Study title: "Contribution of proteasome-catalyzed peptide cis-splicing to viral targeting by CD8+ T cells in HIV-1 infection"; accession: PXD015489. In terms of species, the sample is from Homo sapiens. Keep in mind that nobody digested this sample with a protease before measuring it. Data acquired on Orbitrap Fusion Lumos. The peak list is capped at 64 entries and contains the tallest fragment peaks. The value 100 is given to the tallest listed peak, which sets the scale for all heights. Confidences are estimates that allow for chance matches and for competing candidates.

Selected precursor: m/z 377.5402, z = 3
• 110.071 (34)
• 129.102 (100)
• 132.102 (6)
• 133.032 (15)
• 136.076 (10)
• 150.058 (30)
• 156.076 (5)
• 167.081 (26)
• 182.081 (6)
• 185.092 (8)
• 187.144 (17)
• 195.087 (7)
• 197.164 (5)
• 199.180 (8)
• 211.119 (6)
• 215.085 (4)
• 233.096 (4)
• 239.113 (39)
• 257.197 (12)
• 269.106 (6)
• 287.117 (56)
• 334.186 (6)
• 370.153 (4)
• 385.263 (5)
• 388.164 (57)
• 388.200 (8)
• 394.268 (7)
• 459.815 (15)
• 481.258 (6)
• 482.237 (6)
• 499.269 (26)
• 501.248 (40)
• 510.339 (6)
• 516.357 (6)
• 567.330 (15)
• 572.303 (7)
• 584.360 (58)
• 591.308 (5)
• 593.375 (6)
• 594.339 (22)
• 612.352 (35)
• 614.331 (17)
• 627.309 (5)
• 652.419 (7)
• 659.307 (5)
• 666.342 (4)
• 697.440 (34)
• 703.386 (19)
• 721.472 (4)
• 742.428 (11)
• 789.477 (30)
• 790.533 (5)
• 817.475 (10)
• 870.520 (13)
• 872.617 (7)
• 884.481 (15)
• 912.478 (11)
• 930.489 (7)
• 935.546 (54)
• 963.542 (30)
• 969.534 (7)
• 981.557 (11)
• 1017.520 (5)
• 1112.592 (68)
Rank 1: EMKKLITHM, confident
Modified residues: none; Theoretical neutral mass: 1129.5988 Da; Error: -0.0 ppm; Cleavages seen: 7 of 8; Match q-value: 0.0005; Protein: Mismatch repair endonuclease PMS2 (PMS2, P54278); Residues: 826-834; Protein's organism: Homo sapiens; Residues the ladder does not order: E1-M2
Fragment ions:
• 110.071 (34) imm. H
• 129.102 (100) ?
• 132.102 (6) ?
• 133.032 (15) ?
• 136.076 (10) ?
• 150.058 (30) y1+
• 156.076 (5) ?
• 167.081 (26) ?
• 182.081 (6) ?
• 185.092 (8) ?
• 187.144 (17) ?
• 195.087 (7) ?
• 197.164 (5) ?
• 199.180 (8) ?
• 211.119 (6) ?
• 215.085 (4) ?
• 233.096 (4) a2+
• 239.113 (39) ?
• 257.197 (12) ?
• 269.106 (6) y2-H2O+
• 287.117 (56) y2+
• 334.186 (6) ?
• 370.153 (4) y3-H2O+
• 385.263 (5) ?
• 388.164 (57) y3+
• 388.200 (8) ?
• 394.268 (7) ?
• 459.815 (15) ?
• 481.258 (6) ?
• 482.237 (6) ?
• 499.269 (26) b4-H2O+
• 501.248 (40) y4+
• 510.339 (6) ?
• 516.357 (6) ?
• 567.330 (15) ?
• 572.303 (7) ?
• 584.360 (58) ?
• 591.308 (5) ?
• 593.375 (6) ?
• 594.339 (22) ?
• 612.352 (35) b5-H2O+
• 614.331 (17) y5+
• 627.309 (5) ?
• 652.419 (7) ?
• 659.307 (5) ?
• 666.342 (4) ?
• 697.440 (34) ?
• 703.386 (19) ?
• 721.472 (4) ?
• 742.428 (11) y6+
• 789.477 (30) ?
• 790.533 (5) ?
• 817.475 (10) ?
• 870.520 (13) y7+
• 872.617 (7) ?
• 884.481 (15) ?
• 912.478 (11) ?
• 930.489 (7) ?
• 935.546 (54) ?
• 963.542 (30) b8-H2O+
• 969.534 (7) ?
• 981.557 (11) b8+
• 1017.520 (5) ?
• 1112.592 (68) ?